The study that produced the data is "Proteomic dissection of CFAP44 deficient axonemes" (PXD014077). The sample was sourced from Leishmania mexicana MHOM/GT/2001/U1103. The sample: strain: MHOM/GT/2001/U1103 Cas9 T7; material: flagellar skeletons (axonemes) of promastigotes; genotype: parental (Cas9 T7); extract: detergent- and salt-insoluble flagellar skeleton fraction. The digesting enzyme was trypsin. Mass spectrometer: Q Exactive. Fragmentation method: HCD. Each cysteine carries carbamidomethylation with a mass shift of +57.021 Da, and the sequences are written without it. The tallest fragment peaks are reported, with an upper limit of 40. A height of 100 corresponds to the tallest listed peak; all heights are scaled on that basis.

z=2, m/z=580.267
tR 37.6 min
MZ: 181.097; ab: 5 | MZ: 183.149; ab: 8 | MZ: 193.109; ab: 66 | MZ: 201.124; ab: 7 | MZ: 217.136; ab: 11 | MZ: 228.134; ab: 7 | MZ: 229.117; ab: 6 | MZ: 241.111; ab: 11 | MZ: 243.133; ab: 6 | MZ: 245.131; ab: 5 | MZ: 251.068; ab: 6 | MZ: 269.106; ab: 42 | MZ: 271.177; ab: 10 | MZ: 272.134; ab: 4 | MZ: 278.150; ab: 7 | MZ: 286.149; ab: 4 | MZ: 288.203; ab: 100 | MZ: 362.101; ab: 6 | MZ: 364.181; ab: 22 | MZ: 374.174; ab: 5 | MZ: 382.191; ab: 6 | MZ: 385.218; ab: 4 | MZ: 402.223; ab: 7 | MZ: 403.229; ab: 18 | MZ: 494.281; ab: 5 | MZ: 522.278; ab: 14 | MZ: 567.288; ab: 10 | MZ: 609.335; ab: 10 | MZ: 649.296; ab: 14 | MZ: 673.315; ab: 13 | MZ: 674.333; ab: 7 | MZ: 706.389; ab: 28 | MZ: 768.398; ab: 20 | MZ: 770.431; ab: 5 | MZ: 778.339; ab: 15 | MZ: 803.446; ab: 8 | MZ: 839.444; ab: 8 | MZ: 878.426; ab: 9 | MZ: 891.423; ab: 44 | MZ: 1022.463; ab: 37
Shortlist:
* HMIEMDDLR	0.99
Modifications: none | Molecular formula: C47H78N14O16S2 | Bonds covered: 6 of 8 | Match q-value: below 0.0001 | Precursor neutral mass: 1158.519 Da | Order taken from the database: M5-D6, L8-R9
Assignments:
m/z 288.203: y2
m/z 891.423: y7
m/z 269.106: b2
m/z 1022.463: y8
m/z 364.181: b3-H2O
m/z 403.229: y3
m/z 778.339: y6
m/z 649.296: y5
m/z 217.136: internal MI-CO
m/z 241.111: a2
m/z 271.177: y2-NH3
m/z 201.124: internal DL-CO
m/z 243.133: internal IE
m/z 229.117: internal DL
m/z 382.191: b3
m/z 362.101: internal MDD
m/z 374.174: internal MIE
m/z 245.131: internal MI
m/z 385.218: y3-H2O